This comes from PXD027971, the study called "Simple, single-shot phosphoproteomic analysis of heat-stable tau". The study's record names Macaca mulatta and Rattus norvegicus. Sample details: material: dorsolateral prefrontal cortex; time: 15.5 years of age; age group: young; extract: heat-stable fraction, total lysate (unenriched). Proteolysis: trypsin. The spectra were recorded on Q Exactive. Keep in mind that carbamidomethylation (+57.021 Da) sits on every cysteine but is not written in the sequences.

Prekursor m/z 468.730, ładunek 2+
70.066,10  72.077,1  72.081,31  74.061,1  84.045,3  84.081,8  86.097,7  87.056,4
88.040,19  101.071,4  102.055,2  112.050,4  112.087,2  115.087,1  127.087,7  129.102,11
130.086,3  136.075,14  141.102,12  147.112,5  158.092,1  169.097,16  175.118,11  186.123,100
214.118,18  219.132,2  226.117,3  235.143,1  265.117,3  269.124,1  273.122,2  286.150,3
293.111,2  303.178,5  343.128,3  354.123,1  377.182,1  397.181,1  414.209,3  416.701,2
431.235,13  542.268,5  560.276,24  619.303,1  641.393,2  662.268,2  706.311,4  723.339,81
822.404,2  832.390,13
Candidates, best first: {"NVYEQQR": 0.99}
PTMs: none
Calculated mass: 935.4461 Da
Explained intensity: 71%
Backbone bonds with an ion: 6 of 6
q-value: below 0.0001
Precursor neutral mass: 935.445 Da
Order taken from the database: none
Peak labels: V immonium (72.081) | E-H2O immonium (84.045) | a1 (87.056) | Q immonium (101.071) | E immonium (102.055) | R-NH3 immonium (112.087) | Y immonium (136.075) | y1-NH3 (158.092) | y1 (175.118) | a2 (186.123) | b2 (214.118) | internal-YE-CO (265.117) | y2-NH3 (286.150) | internal-YE (293.111) | y2 (303.178) | b3 (377.182) | y3-NH3 (414.209) | y3 (431.235) | y4-H2O (542.268) | y4 (560.276) | y5-NH3 (706.311) | y5 (723.339) | y6 (822.404)